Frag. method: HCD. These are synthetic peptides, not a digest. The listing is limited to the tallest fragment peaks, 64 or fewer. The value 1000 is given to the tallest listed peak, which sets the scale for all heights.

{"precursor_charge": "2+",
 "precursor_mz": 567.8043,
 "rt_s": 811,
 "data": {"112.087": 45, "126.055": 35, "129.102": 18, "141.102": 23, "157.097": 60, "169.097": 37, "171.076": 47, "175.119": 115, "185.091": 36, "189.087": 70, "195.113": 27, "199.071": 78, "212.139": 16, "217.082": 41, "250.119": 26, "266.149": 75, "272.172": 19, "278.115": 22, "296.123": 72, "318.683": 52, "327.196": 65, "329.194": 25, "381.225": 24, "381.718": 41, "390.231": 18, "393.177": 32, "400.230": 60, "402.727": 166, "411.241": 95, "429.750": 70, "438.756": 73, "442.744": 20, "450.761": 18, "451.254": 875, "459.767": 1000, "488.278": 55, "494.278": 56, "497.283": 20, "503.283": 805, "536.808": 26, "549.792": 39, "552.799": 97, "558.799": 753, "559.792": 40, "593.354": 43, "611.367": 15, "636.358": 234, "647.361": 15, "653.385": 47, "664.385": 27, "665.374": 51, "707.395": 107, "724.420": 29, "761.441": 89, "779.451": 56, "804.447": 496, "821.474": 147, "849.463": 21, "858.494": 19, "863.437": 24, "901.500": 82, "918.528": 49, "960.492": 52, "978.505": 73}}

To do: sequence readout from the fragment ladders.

Given a precursor m/z of 567.8043 and a charge of 2+, the neutral mass equals 1133.594 Da.

y series read C-terminus first; origin at water plus a proton (19.018):
y1 175.119: +156.101 = R
y2 272.172: +97.053 = P
y3 329.194: +57.022 = G
y4 400.230: +71.036 = A
y6 653.385: +253.155 = perhaps P + R (order unknown)
y7 724.420: +71.035 = A
y8 821.474: +97.054 = P
y9 918.528: +97.054 = P
Remaining mass between the last y ion and MH+: 216.07 = perhaps D + T, or E + S (order unknown)

Reading from the N-terminal end, the b series starts at a proton (1.007):
b2 217.082: +216.075 = perhaps D + T, or E + S (order unknown)
b 863.437: +646.355 = a gap, not read here
b 960.492: +97.055 = P
Gap from the last b ion to MH+ - H2O: 156.10 = R

Reading, N- to C-terminus: [216.075]PPA[253.155]AGPR (unresolved stretches are given as masses).

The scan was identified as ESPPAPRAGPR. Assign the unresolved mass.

Gap 216.075 -> ES (216.075)
Gap 253.155 -> PR (253.154)
Calculated mass 1133.594 Da; observed 1133.594 Da.

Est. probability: 99%
Peak annotations: 112.09 imm. R-NH3 | 141.10 PA-CO internal | 157.10 SP-CO internal | 169.10 PA internal | 175.12 y1 | 185.09 SP internal | 189.09 a2 | 195.11 PP internal | 199.07 b2-H2O | 217.08 b2 | 266.15 PPA internal | 272.17 y2 | 296.12 b3-H2O | 318.68 y6-NH3^2 | 327.20 y6^2 | 329.19 y3 | 393.18 b4-H2O | 400.23 y4 | 402.73 y8-NH3^2 | 411.24 y8^2 | 451.25 y9-NH3^2 | 459.77 y9^2 | 494.28 y10-H2O^2 | 503.28 y10^2 | 558.80 p-H2O^2 | 636.36 y6-NH3 | 653.39 y6 | 707.40 y7-NH3 | 724.42 y7 | 804.45 y8-NH3 | 821.47 y8 | 863.44 b9 | 901.50 y9-NH3 | 918.53 y9 | 960.49 b10